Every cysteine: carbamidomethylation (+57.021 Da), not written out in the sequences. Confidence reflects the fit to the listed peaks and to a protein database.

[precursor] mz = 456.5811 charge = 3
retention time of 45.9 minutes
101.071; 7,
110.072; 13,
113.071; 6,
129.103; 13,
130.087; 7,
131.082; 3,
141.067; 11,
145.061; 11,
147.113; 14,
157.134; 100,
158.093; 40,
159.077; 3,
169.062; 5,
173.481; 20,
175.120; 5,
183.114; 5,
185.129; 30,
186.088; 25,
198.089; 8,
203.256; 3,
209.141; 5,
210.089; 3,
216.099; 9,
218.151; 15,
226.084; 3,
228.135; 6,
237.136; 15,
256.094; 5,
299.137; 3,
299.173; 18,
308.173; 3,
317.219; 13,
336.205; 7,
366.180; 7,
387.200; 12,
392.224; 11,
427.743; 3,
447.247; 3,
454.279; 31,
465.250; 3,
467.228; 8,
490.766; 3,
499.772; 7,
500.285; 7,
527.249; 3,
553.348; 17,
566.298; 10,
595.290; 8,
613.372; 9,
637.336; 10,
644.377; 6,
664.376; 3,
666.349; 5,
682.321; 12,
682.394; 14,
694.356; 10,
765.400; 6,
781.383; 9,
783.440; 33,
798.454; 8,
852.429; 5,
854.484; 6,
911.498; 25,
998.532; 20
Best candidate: ALNASGATEVHVAK
Certainty: 0.99
Next best: none in contention
Mods: none | Calculated monoisotopic mass: 1366.7205 Da | Precursor error: +0.7 ppm | Share of listed intensity explained: 75% | Cleavages seen: 12 of 13 | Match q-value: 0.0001 | Organism: Nitratidesulfovibrio vulgaris
Matched peaks:
157.134 a2
158.093 internal NA-CO
783.440 y7
454.279 y4
185.129 b2
186.088 internal NA
911.498 y9
998.532 y10
299.173 b3
553.348 y5
237.136 internal VH
218.151 y2
147.113 y1
682.394 y6
317.219 y3
129.103 y1-H2O
110.072 imm. H
141.067 internal AS-H2O
145.061 internal SG
392.224 y7²⁺
216.099 internal ASG
198.089 internal ASG-H2O
467.228 internal TEVH
499.772 y10²⁺
130.087 y1-NH3
336.205 internal VHV
366.180 internal EVH
854.484 y8
228.135 internal LN
209.141 internal VH-CO
490.766 y10-H2O²⁺
465.250 internal EVHV
131.082 internal AS-CO
159.077 internal AS
427.743 y8²⁺
664.376 y6-H2O
308.173 internal HVA
447.247 y9-H2O²⁺

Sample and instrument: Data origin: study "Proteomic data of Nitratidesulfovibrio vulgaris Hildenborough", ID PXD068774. The sample derives from Nitratidesulfovibrio vulgaris str. Hildenborough. Proteolysis was carried out with trypsin. The spectra come from Orbitrap Fusion, and fragmentation was by HCD.